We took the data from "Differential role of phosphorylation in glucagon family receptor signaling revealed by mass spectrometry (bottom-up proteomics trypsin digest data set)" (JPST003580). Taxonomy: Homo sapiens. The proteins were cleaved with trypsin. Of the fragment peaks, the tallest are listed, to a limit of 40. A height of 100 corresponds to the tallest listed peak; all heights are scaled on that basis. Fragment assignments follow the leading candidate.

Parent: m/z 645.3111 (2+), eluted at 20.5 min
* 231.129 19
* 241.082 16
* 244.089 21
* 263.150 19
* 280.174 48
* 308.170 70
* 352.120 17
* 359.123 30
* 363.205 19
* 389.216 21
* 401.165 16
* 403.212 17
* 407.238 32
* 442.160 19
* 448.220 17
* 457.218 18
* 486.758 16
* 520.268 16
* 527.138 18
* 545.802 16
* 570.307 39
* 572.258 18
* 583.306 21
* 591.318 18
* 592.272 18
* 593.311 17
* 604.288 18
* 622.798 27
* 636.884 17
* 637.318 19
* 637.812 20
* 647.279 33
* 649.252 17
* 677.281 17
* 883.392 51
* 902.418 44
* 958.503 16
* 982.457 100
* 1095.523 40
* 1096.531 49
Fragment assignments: a2 at 280.174; b2 at 308.170; y3 at 389.216; b3 at 407.238; b4 at 570.307; b9++ at 572.258; y7 at 883.392; y8 at 982.457; y9 at 1095.523; y9 iso1 at 1096.531
ID: [+57.0215]-HLVYESDQNK
Chance of being right: 55%
Next best: H[+57.0215]LVYESDQNK, probability 35%
Protein: Calumenin (CALU, O43852) | Protein's organism: Homo sapiens